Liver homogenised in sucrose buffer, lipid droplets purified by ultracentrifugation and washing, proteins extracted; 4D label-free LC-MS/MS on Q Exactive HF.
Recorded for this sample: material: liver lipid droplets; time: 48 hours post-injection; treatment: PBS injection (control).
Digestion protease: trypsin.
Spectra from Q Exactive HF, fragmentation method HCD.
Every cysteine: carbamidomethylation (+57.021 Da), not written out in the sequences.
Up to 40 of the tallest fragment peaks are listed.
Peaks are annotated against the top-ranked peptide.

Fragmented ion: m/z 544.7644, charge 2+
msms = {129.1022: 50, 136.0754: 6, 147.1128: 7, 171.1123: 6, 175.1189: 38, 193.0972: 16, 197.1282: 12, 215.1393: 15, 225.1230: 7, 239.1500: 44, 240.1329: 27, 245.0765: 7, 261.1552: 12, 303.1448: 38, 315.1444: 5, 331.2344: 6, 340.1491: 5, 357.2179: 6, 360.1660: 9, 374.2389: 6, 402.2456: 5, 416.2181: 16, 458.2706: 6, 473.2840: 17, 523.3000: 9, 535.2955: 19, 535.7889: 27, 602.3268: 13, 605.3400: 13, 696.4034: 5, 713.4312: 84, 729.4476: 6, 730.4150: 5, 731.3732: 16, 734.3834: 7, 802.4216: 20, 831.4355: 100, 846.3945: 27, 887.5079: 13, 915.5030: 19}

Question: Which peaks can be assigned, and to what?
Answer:
175.1189  y1
402.2456  y3
473.2840  y4
602.3268  y5
731.3732  y6
846.3945  y7
225.1230  b2-H2O
340.1491  b3-H2O
215.1393  a2

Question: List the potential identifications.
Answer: ELDEEANLR (very high, 99%)

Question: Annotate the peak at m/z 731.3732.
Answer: What appears at m/z 731.3732 is y6, namely the last 6 residues (EEANLR), charge 1+.